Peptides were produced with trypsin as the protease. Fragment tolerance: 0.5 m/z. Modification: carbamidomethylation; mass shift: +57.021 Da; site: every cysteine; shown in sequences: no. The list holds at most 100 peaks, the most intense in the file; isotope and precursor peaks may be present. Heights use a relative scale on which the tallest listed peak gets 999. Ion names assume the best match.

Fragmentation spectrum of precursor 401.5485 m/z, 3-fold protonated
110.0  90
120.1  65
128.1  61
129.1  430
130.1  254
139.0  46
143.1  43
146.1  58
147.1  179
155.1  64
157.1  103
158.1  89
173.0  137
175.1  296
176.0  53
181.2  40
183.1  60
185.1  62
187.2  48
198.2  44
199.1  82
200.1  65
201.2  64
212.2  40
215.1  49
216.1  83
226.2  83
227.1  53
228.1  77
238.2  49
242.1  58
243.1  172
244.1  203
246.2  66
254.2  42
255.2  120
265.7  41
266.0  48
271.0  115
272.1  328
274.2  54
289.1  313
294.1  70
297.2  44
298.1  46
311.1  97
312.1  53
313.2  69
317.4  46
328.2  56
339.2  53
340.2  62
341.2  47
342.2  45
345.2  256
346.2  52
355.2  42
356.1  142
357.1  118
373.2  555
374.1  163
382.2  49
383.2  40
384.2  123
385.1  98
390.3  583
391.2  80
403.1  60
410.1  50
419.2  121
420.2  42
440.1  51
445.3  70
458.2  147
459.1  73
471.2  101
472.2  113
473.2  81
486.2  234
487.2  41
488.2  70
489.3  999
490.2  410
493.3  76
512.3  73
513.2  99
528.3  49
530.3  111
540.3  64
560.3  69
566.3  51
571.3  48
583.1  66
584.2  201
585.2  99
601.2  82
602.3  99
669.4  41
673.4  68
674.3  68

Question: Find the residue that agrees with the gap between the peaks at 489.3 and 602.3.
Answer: With a residue mass of 113.1, leucine or isoleucine (L/I) matches the gap of 113.0.

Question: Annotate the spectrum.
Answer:
y1 +R: 175.1
y3 +TN: 390.3
y4 +V: 489.3
y5 +I: 602.3
y6 +A: 673.4
b4: 530.3
b5 +A: 601.2
y1-18: 157.1
y3-17: 373.2
b3-18: 384.2
b4-18: 512.3
y2 or b2: 289.1
b8^2 or y8^2: 458.2
y3-17 13C: 374.1
y3 13C: 391.2
y4 13C: 490.2

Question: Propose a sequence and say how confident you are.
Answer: QCIQAIVTNR (secure)